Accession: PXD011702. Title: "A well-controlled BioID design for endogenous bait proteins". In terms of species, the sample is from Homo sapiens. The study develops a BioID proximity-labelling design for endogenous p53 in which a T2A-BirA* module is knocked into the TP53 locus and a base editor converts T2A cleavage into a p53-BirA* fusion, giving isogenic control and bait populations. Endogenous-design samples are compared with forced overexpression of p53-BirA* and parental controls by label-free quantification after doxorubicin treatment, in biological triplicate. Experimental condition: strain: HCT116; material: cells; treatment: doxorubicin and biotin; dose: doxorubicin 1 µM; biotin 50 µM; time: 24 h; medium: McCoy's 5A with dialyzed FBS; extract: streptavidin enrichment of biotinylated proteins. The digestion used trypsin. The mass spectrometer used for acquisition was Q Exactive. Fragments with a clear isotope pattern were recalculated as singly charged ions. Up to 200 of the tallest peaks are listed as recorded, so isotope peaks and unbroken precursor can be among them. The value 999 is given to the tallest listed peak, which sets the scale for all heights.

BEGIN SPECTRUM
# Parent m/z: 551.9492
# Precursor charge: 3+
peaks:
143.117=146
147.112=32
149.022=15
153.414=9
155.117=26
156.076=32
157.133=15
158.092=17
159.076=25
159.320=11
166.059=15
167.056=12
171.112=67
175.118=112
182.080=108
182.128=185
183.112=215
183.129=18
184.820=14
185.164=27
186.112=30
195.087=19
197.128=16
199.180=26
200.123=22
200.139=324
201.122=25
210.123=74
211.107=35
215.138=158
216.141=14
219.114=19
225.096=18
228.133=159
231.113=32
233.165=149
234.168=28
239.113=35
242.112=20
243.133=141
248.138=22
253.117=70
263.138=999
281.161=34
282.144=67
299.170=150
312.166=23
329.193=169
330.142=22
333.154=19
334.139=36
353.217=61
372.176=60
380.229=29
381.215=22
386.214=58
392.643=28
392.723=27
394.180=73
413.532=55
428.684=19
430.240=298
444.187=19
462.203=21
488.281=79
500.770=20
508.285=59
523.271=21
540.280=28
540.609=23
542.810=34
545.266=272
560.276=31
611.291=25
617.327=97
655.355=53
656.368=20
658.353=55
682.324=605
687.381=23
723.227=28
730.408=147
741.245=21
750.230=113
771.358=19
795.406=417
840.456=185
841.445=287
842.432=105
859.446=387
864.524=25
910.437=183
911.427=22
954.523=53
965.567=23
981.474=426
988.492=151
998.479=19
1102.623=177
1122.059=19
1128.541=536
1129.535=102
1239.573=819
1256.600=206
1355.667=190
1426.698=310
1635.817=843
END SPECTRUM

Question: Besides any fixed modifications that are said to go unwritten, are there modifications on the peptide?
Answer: None.

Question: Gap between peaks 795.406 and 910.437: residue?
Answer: The gap amounts to 115.031; the matching residue is aspartate (D) at residue mass 115.027.

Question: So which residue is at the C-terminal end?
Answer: That is arginine (R).

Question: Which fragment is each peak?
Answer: 175.118: y1; 329.193: y3; 430.240: y4; 545.266: y5; 682.324: y6; 795.406: y7; 910.437: y8; 981.474: y9; 1128.541: y10; 1256.600: y11; 1355.667: y12; 1426.698: y13; 228.133: b2; 299.170: b3; 158.092: y1-NH3; 312.166: y3-NH3; 333.154: y6-NH3++; 1239.573: y11-NH3; 210.123: b2-H2O; 211.107: b2-NH3; 281.161: b3-H2O; 282.144: b3-NH3; 380.229: b4-H2O; 381.215: b4-NH3; 508.285: b5-H2O; 655.355: b6-H2O; 200.139: a2; 143.117: internal-VA-CO; 171.112: internal-VA; 219.114: internal-FA; 334.139: internal-FAD; 1129.535: y10 isotope

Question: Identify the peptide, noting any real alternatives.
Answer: QVAVQFADLHDTPGR
ID confidence: very high, 99%
Other contenders: none close

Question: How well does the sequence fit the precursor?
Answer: m/z (calc) = 551.9496; error = -0.8 ppm.

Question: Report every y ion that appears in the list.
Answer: y1, y3, y4, y5, y6, y7, y8, y9, y10, y11, y12 and y13.